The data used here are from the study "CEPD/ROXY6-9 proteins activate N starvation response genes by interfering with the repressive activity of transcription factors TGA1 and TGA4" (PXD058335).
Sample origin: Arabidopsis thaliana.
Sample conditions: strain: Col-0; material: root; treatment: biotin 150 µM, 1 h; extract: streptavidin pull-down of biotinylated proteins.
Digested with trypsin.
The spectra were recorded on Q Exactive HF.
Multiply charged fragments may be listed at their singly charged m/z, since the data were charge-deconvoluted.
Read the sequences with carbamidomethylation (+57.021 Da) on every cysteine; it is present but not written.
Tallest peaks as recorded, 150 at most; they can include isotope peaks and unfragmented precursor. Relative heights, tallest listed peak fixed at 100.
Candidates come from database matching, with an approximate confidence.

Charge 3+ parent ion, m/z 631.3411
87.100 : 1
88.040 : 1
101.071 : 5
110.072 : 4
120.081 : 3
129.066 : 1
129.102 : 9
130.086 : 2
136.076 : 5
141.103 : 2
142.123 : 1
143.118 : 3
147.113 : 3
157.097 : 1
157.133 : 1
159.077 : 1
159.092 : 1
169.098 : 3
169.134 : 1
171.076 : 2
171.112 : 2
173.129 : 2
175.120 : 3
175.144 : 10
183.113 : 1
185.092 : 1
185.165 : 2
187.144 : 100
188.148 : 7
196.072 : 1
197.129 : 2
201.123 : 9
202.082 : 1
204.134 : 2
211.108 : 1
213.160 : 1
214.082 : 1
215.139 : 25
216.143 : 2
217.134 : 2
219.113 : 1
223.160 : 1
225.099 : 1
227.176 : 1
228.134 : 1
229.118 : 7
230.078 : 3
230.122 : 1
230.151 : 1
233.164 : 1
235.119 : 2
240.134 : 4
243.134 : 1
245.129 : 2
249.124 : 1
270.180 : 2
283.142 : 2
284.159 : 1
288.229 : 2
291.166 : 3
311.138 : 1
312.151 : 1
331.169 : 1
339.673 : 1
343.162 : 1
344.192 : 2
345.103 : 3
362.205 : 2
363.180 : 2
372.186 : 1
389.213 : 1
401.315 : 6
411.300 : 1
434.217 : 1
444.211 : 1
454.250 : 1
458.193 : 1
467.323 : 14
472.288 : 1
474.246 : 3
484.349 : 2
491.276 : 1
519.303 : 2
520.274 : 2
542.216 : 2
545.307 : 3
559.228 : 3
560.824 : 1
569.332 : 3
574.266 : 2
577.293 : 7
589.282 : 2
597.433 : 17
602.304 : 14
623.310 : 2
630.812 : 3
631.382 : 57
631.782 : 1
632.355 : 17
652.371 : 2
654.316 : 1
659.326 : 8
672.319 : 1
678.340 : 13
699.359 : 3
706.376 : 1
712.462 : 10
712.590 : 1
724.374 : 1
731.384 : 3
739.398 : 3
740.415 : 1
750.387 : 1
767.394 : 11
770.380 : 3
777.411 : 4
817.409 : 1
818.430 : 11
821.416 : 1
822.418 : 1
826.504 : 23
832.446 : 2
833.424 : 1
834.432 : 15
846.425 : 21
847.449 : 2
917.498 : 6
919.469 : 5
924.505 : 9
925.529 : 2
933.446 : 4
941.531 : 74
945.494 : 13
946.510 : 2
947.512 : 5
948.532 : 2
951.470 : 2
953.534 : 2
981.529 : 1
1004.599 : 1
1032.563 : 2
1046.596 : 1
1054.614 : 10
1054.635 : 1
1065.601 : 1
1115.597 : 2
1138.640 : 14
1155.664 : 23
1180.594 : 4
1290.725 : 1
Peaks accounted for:
147.113 → y1 +K
204.134 → y2 +G
291.166 → y3 +S
362.205 → y4 +A
520.274 → y6 +GT
577.293 → y7 +G
678.340 → y8 +T
339.673 → y8(2+)
777.411 → y9 +V
834.432 → y10 +G
947.512 → y11 +I
169.098 → b2 +PA
240.134 → b3 +A
474.246 → b5 +PH
602.304 → b6 +Q
699.359 → b7 +P
846.425 → b8 +F
945.494 → b9 +V
1115.597 → b11 +IG
129.102 → y1-H2O
130.086 → y1-NH3
344.192 → y4-H2O
817.409 → y10-NH3
818.430 → y17-NH3(2+)
706.376 → b15-H2O(2+)
141.103 → a2
917.498 → a9
946.510 → precursor(2+)
270.180 → int(VIG)
363.180 → int(PHQ)
434.217 → int(APHQ)
101.071 → imm. Q
110.072 → imm. H
120.081 → imm. F
Assignment: PAAPHQPFVIGVTGGTASGK
Confidence: 0.99
Modified residues: none
Chemical formula: C85H134N24O25
Calculated monoisotopic mass: 1890.9952 Da
Error: +3.3 ppm
Share of listed intensity explained: 22%
Cleavages seen: 16 of 19
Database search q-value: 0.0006
Species: Arabidopsis thaliana
Neutral mass: 1891.001 Da
Stretches of unproven order: P1-A2, P4-H5, G15-T16